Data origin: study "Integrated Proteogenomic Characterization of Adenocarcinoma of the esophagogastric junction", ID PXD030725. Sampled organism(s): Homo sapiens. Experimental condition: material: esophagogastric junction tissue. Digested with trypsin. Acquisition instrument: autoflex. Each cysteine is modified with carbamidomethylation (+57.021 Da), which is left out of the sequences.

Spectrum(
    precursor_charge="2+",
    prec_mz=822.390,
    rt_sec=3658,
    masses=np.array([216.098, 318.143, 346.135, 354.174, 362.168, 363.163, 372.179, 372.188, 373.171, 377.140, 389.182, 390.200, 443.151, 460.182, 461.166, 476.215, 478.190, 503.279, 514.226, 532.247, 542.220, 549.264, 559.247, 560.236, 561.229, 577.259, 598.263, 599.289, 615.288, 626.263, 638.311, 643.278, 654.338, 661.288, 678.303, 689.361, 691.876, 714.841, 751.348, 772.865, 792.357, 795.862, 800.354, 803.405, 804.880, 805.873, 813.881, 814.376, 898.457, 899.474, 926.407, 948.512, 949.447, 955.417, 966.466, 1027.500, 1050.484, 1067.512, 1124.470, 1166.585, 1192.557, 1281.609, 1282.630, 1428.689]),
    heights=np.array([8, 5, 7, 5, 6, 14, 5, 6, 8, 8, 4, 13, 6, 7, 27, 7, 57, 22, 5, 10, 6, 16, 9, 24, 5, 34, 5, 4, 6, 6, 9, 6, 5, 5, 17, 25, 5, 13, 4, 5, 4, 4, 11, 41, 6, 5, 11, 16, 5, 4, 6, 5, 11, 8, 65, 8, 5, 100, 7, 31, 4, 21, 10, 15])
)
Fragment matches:
390.20,y3
503.28,y4
689.36,y5
803.41,y6
966.47,y7
1067.51,y8
1166.59,y9
1281.61,y10
1428.69,y11
714.84,y11++
216.10,b2
363.16,b3
478.19,b4
577.26,b5
678.30,b6
955.42,b8
372.19,y3-H2O
373.17,y3-NH3
949.45,y7-NH3
1050.48,y8-NH3
346.14,b3-NH3
460.18,b4-H2O
461.17,b4-NH3
559.25,b5-H2O
560.24,b5-NH3
661.29,b6-NH3
1124.47,b9-NH3
549.26,a5
813.88,prec-NH3++
362.17,int FDV
476.22,int NFDV
814.38,prec-NH3++ iso1
Top candidate: TNFDVTYNWIQDK - 99%
PTMs: none
Molecular formula: C75H106N18O24
Calculated mass: 1642.7627 Da
Cleavages seen: 9 of 12
Species: Homo sapiens
Precursor neutral mass: 1642.765 Da
Cleavage: one end was not made by the enzyme
Stretches of unproven order: T1-N2, Q11-K13